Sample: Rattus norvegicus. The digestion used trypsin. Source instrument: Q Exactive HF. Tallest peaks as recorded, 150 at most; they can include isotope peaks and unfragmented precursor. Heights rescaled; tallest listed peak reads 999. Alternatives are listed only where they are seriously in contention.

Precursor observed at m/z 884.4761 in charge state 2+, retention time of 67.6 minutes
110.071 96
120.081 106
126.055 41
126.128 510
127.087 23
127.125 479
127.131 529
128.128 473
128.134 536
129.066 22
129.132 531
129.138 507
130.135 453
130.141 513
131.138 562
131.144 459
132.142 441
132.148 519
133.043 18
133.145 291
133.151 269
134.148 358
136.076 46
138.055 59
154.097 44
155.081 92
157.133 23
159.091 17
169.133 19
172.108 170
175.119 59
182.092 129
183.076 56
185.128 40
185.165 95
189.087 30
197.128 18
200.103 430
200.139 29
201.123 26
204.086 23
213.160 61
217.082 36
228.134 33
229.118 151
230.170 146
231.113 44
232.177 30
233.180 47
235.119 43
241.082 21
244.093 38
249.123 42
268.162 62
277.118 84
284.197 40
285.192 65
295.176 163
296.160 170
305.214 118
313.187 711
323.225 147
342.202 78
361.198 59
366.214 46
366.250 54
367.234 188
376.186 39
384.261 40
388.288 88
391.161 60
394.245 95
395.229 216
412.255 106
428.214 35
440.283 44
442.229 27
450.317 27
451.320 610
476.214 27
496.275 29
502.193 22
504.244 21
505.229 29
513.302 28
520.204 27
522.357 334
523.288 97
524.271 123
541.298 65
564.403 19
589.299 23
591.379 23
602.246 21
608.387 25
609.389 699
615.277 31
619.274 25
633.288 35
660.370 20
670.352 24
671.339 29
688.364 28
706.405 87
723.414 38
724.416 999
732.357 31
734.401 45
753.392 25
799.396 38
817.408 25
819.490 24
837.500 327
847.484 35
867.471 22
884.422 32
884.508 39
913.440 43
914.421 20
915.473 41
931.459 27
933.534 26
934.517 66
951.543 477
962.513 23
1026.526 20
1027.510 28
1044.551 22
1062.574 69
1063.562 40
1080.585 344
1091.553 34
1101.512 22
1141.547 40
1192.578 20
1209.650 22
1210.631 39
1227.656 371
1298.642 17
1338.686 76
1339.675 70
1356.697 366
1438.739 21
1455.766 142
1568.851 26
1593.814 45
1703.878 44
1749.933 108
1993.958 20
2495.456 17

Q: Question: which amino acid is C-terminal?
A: Residue: lysine (K).

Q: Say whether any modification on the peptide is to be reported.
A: Yes. Modification(s): a TMTpro tag on K13.

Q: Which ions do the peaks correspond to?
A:
m/z 451.32: y1 +K(tmtpro)
m/z 522.36: y2 +A
m/z 609.39: y3 +S
m/z 724.42: y4 +D
m/z 837.50: y5 +I
m/z 951.54: y6 +N
m/z 1080.59: y7 +E
m/z 1227.66: y8 +F
m/z 1356.70: y9 +E
m/z 1455.77: y10 +V
m/z 1568.85: y11 +L
m/z 200.10: b2 +QA
m/z 313.19: b3 +L
m/z 412.26: b4 +V
m/z 541.30: b5 +E
m/z 688.36: b6 +F
m/z 817.41: b7 +E
m/z 931.46: b8 +N
m/z 591.38: y3-18
m/z 706.41: y4-18
m/z 819.49: y5-18
m/z 933.53: y6-18
m/z 934.52: y6-17
m/z 1062.57: y7-18
m/z 1063.56: y7-17
m/z 1209.65: y8-18
m/z 1210.63: y8-17
m/z 1338.69: y9-18
m/z 1438.74: y10-17
m/z 182.09: b2-18
m/z 183.08: b2-17
m/z 295.18: b3-18
m/z 296.16: b3-17
m/z 394.25: b4-18
m/z 395.23: b4-17
m/z 523.29: b5-18
m/z 524.27: b5-17
m/z 670.35: b6-18
m/z 671.34: b6-17
m/z 799.40: b7-18
m/z 913.44: b8-18
m/z 914.42: b8-17
m/z 1026.53: b9-18
m/z 1027.51: b9-17
m/z 1141.55: b10-18
m/z 172.11: a2
m/z 285.19: a3
m/z 384.26: a4
m/z 513.30: a5
m/z 660.37: a6
m/z 157.13: AL-28 internal
m/z 185.13: AL internal
m/z 185.17: LV-28 internal
m/z 200.14: NI-28 internal
m/z 201.12: VE-28 internal
m/z 213.16: LV internal
m/z 228.13: NI internal
m/z 229.12: VE internal
m/z 244.09: EN internal
m/z 249.12: EF-28 internal
m/z 277.12: EF internal
m/z 284.20: ALV internal
m/z 342.20: LVE internal
m/z 376.19: VEF internal
m/z 391.16: FEN internal
m/z 504.24: FENI internal
m/z 505.23: VEFE internal
m/z 520.20: EFEN internal
m/z 120.08: imm(F)
m/z 305.21: tag ion
m/z 126.13: reporter ion
m/z 127.13: reporter ion
m/z 127.13: reporter ion
m/z 128.13: reporter ion
m/z 128.13: reporter ion
m/z 129.13: reporter ion
m/z 129.14: reporter ion
m/z 130.14: reporter ion
m/z 130.14: reporter ion
m/z 131.14: reporter ion
m/z 131.14: reporter ion
m/z 132.14: reporter ion
m/z 132.15: reporter ion
m/z 133.15: reporter ion
m/z 133.15: reporter ion
m/z 134.15: reporter ion

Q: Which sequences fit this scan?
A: QALVEFENIDSAK(tmtpro)
Assignment confidence: secure
Other candidates: none

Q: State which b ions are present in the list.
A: b2, b3, b4, b5, b6, b7 and b8.

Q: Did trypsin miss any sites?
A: The peptide contains none.

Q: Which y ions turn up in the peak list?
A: y1, y2, y3, y4, y5, y6, y7, y8, y9, y10 and y11.

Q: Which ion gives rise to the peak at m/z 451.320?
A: The m/z 451.320 peak is y1, meaning the last residue (K), charge 1+.